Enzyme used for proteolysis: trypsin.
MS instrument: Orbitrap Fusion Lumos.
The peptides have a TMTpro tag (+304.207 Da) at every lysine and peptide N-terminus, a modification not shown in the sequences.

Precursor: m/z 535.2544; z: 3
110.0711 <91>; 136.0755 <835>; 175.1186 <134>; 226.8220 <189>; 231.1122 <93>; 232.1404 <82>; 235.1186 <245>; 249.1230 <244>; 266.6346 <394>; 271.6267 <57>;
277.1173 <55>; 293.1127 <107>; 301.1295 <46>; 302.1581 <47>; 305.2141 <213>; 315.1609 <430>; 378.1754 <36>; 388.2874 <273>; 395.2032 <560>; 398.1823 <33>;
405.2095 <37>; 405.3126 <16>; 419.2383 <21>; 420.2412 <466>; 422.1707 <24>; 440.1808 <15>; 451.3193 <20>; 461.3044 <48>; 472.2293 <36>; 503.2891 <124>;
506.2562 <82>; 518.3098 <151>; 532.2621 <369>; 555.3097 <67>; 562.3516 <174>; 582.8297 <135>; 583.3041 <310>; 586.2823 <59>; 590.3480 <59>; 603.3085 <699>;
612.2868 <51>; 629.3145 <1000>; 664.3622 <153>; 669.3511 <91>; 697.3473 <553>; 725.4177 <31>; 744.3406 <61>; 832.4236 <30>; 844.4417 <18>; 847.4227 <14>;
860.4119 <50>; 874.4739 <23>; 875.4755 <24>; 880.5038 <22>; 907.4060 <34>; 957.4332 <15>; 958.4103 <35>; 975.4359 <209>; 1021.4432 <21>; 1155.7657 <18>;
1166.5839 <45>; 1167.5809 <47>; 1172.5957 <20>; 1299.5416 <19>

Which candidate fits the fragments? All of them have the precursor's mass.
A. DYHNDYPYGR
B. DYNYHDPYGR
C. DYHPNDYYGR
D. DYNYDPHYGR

Candidate D. b and y ions that find a matching peak: 6 for A, 10 for B, 6 for C and 15 for D.

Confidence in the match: 0.99
What each peak is: {"175.1186": "y1", "232.1404": "y2", "395.2032": "y3", "532.2621": "y4", "266.6346": "y4 2+", "629.3145": "y5", "315.1609": "y5 2+", "744.3406": "y6", "907.4060": "y7", "1021.4432": "y8", "420.2412": "b1", "583.3041": "b2", "697.3473": "b3", "860.4119": "b4", "975.4359": "b5", "378.1754": "y3-NH3", "612.2868": "y5-NH3", "957.4332": "b5-H2O", "958.4103": "b5-NH3", "555.3097": "a2", "669.3511": "a3", "235.1186": "int. PH", "301.1295": "int. HY", "398.1823": "int. PHY", "110.0711": "imm H", "136.0755": "imm Y", "305.2141": "tag ion"}